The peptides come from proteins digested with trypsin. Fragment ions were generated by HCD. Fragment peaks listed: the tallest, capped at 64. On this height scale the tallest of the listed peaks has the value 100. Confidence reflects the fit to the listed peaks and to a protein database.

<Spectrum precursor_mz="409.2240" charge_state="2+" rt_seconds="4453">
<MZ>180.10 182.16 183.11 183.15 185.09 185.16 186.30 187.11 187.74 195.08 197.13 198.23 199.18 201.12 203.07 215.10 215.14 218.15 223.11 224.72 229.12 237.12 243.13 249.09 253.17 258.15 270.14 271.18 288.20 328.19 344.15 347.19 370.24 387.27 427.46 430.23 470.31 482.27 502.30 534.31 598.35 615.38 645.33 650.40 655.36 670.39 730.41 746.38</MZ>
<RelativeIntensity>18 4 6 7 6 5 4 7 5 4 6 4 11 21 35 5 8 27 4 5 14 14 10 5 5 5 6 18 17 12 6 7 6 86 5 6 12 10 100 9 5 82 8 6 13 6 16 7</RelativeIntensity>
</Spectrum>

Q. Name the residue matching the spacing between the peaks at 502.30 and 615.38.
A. Gap: 113.08 | Match: leucine or isoleucine (L/I) | Residue mass: 113.08

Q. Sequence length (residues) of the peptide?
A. Residue count: 7.

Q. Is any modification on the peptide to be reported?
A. Modifications to report: none.

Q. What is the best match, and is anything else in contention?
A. SDLDVIR (confident)

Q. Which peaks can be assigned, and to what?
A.
- y4, 502.30
- y3, 387.27
- y5, 615.38
- b2, 203.07
- int. DL-CO, 201.12
- y2-NH3, 271.18
- y2, 288.20
- y6, 730.41
- int. DL, 229.12
- int. LDV, 328.19
- int. DV-CO, 187.11
- y3-NH3, 370.24
- int. DLD, 344.15
- int. DV, 215.10
- y5-NH3, 598.35

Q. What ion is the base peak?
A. The signal at m/z 502.30 is annotated y4: the last 4 residues (DVIR), charge 1+.

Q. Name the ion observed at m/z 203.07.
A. m/z 203.07 is b2: the first 2 residues (SD), charge 1+.

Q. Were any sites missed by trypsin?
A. Zero.